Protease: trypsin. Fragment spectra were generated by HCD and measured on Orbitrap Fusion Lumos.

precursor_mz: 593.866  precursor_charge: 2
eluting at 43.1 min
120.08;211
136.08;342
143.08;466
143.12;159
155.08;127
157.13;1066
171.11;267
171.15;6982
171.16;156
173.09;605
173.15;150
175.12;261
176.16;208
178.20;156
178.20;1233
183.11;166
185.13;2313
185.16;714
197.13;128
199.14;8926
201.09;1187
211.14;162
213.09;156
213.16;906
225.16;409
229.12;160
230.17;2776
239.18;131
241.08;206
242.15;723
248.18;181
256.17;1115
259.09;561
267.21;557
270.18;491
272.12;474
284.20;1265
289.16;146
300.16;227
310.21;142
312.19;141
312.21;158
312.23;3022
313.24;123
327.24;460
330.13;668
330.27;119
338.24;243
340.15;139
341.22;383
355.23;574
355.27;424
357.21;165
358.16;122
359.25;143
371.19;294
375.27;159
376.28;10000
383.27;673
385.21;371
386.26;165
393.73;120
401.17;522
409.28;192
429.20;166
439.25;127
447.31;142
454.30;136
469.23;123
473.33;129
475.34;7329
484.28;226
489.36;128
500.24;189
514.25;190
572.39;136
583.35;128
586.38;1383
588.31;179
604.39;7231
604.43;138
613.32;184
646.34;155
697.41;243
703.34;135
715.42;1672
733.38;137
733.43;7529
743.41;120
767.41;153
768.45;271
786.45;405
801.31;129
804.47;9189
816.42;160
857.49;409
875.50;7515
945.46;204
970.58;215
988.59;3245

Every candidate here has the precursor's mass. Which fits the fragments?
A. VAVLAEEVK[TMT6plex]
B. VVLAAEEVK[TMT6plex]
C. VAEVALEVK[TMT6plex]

Pick B, VVLAAEEVK[TMT6plex]. Count the b and y ions that match: 10 for A, 12 for B and 6 for C.

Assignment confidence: near certain
Peak annotations:
376.28  y1
475.34  y2
604.39  y3
733.43  y4
804.47  y5
875.50  y6
988.59  y7
199.14  b2
312.23  b3
383.27  b4
454.30  b5
583.35  b6
359.25  y1-NH3
586.38  y3-H2O
715.42  y4-H2O
786.45  y5-H2O
393.73  y5-H2O^2+
857.49  y6-H2O
970.58  y7-H2O
171.15  a2
355.27  a4
143.08  internal AA
157.13  internal LA-CO
173.09  internal AE-CO
185.13  internal LA
185.16  internal VL-CO
201.09  internal AE
213.16  internal VL
229.12  internal EV
241.08  internal EE-H2O
256.17  internal LAA
259.09  internal EE
272.12  internal AAE
284.20  internal VLA
330.13  internal AEE
340.15  internal EEV-H2O
355.23  internal VLAA
358.16  internal EEV
385.21  internal LAAE
401.17  internal AAEE
429.20  internal AEEV
230.17  tag ion